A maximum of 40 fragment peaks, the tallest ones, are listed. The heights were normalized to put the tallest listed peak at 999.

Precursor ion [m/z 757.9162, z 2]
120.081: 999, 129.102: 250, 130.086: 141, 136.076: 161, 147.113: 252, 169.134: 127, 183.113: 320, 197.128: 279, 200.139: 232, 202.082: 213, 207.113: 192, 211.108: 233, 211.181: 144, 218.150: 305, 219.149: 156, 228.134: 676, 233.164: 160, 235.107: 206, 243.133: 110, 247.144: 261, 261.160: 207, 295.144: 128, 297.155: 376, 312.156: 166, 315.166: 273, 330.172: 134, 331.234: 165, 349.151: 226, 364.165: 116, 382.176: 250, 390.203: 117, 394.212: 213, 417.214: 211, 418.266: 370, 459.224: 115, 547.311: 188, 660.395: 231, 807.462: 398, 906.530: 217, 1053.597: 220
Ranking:
#1 INSFFVFLESLAK (99%)
Modifications: none | Calculated monoisotopic mass: 1513.8181 Da | Matched intensity: 83% | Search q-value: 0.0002 | Protein: Methyl-accepting chemotaxis protein (TDE_2783, Q73IZ4) | Residues: 69-81 | Taxon: Treponema denticola | Observed mass: 1513.818 Da
Peak identities: 147.113 = y1 +K | 218.150 = y2 +A | 331.234 = y3 +L | 418.266 = y4 +S | 547.311 = y5 +E | 660.395 = y6 +L | 807.462 = y7 +F | 906.530 = y8 +V | 1053.597 = y9 +F | 228.134 = b2 +IN | 315.166 = b3 +S | 129.102 = y1-H2O | 130.086 = y1-NH3 | 211.108 = b2-NH3 | 297.155 = b3-H2O | 200.139 = a2 | 202.082 = int. NS | 207.113 = int. SF-CO | 219.149 = int. FV-CO | 233.164 = int. FL-CO | 235.107 = int. SF | 243.133 = int. LE | 247.144 = int. FV | 261.160 = int. FL | 295.144 = int. FF | 349.151 = int. NSF | 364.165 = int. SFF-H2O | 382.176 = int. SFF | 390.203 = int. FLE | 394.212 = int. FFV | 120.081 = immonium F

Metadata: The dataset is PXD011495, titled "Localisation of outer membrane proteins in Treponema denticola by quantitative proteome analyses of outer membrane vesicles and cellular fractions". The sample originates from Treponema denticola ATCC 35405. Experimental condition: strain: ATCC 35405. The protease used was trypsin. Data were collected on Q Exactive.